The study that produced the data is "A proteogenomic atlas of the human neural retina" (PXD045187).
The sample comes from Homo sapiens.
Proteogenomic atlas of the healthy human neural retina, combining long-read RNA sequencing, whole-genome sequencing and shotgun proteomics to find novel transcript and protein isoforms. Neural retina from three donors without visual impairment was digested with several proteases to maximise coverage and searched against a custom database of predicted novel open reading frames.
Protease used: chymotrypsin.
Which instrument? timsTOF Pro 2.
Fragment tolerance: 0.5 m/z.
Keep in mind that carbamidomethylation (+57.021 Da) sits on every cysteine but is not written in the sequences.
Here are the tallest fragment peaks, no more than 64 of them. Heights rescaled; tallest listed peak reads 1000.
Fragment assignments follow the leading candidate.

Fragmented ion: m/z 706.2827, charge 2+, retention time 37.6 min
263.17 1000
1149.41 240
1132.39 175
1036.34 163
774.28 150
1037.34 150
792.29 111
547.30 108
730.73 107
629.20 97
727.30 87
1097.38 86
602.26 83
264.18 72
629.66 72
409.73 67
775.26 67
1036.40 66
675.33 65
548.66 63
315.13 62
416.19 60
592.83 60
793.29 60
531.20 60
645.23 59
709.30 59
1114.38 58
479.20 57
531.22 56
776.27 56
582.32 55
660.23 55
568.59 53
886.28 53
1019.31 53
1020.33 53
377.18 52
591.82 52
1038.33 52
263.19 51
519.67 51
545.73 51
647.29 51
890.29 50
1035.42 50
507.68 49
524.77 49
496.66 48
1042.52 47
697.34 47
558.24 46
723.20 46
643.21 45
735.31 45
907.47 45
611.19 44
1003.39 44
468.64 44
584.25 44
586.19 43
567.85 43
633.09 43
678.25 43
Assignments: {"263.17": "y2 +PF", "1035.42": "y9", "377.18": "b3 +DFN", "792.29": "b7", "1036.34": "b9 +ED", "602.26": "y5-H2O", "416.19": "b4-H2O", "531.20": "b5-NH3", "645.23": "b6-H2O", "774.28": "b7-H2O", "1019.31": "b9-NH3", "1132.39": "b10-NH3", "1149.41": "b10 or y10", "697.34": "precursor-H2O++", "793.29": "b7 13C"}
Peptide call: DFNGNDEEDLPF
Match probability: 99%
Molecular formula: C61H82N14O25; Precursor error: -4.7 ppm; Matched intensity: 45%; Cleavages seen: 4 of 11; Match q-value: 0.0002; Protein's organism: Homo sapiens; Precursor neutral mass: 1410.551 Da; Order not fixed by the main ion series: D1-N3, G4-E7, E8-D9, P11-F12